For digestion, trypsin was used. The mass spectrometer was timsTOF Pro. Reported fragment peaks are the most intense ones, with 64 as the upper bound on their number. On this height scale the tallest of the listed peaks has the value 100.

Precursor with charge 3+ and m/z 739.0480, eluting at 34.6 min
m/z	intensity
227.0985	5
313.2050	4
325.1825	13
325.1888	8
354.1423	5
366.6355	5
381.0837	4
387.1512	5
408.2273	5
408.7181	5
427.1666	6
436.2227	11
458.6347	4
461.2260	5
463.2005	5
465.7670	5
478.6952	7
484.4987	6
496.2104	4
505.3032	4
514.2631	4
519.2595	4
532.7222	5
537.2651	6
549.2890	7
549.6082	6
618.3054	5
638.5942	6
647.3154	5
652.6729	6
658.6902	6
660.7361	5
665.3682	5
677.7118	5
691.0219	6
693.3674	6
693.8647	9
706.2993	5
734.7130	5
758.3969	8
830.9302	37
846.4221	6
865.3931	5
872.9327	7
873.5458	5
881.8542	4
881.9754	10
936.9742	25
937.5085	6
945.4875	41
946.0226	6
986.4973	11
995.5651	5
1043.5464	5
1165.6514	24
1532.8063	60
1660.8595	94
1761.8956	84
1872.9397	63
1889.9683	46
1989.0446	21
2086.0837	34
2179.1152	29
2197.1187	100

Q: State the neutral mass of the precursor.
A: Evaluating 3 × (m/z − 1.00728) gives 2214.122 Da.

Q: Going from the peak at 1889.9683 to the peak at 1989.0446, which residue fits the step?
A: The observed gap, 99.0763, agrees with the residue mass of valine (V), 99.0684.

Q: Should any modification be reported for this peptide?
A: No reportable modification.

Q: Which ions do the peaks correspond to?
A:
ion	m/z
y6(2+)	408.7181
y9	1165.6514
y11(2+)	693.3674
y12	1532.8063
y13	1660.8595
y13(2+)	830.9302
y14	1761.8956
y15	1889.9683
y15(2+)	945.4875
y16	1989.0446
y17	2086.0837
y17(2+)	1043.5464
b2	227.0985
y12-17(2+)	758.3969
y14-17(2+)	872.9327
y15-17	1872.9397
y15-17(2+)	936.9742
y16-17(2+)	986.4973
b4-18	436.2227
b5-18	537.2651
internal-PVQ	325.1888
internal-LEDR	514.2631
y11(2+) iso1	693.8647

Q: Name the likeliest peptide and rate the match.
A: {"EPVQTQFGYHVIQLEDRR": 0.99}

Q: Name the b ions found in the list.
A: b2.

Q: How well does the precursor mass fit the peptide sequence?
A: The calculated m/z equals 739.0467; accordingly, the error equals +1.8 ppm.